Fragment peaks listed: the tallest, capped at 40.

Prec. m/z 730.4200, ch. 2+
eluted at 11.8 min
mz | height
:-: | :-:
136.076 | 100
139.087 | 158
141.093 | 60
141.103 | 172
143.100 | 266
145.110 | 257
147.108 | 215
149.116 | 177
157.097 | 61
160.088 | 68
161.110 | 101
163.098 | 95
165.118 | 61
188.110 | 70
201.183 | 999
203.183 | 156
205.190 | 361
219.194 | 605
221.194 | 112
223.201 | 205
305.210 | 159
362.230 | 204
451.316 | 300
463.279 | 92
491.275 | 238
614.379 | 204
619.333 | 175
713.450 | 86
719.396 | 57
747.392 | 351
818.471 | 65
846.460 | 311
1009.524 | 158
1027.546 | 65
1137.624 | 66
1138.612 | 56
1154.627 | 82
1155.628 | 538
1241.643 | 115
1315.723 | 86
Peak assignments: 747.392 -> b_4, 846.460 -> b_5, 451.316 -> y_1, 491.275 -> b_2, 362.230 -> b_1, 614.379 -> y_2, 619.333 -> b_3, 305.210 -> whole tag, 1009.524 -> b_6, 136.076 -> immonium Y, 463.279 -> a_2, 713.450 -> y_3, 719.396 -> a_4
Sequence: [iTRAQ8plex]-GEQQVYK[iTRAQ8plex], near certain, 99%
Mods: an iTRAQ 8-plex tag on the N-terminus and an iTRAQ 8-plex tag on K7
Backbone bonds with an ion: 6 of 6
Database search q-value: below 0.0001
Observed mass: 1458.825 Da
Residues whose order the peaks leave open: none

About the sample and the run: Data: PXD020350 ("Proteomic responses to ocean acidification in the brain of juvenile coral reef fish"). Organism of origin: Acanthochromis polyacanthus. The sample: material: whole brain; time: juvenile, 5 weeks old; extract: protein, tryptic peptides, SCX fractionated; mixed channels: control and elevated CO2 (short-term, long-term, inter-generational) for sensitive and tolerant parental phenotypes. Protein cleavage by trypsin. These spectra were measured on Q Exactive HF.